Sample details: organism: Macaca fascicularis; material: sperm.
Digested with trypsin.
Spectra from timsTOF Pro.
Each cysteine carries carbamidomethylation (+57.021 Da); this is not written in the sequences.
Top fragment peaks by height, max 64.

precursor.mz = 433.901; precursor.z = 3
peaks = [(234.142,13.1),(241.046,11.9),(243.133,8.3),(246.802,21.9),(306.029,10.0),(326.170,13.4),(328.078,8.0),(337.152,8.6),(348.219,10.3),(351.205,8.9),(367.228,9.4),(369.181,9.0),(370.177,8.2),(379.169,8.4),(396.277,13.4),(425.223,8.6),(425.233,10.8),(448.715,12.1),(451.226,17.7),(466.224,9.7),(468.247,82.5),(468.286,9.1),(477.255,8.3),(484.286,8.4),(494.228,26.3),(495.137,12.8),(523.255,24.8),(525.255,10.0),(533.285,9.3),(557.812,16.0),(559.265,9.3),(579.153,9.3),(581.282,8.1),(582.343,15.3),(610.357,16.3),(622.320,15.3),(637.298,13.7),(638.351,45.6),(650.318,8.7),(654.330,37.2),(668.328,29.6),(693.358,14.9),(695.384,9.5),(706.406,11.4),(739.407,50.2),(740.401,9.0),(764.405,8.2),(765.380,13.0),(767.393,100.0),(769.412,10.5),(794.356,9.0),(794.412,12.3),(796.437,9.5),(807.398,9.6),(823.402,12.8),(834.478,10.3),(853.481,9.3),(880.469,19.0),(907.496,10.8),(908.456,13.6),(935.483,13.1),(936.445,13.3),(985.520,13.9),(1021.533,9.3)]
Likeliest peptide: WVRPDLGELSK
Estimated probability: 0.40
Fragment assignments:
  234.142 y2
  533.285 y5
  654.330 b5
  425.233 b3-NH3
  637.298 b5-NH3
  935.483 b8-H2O
  936.445 b8-NH3
  468.247 b8-H2O++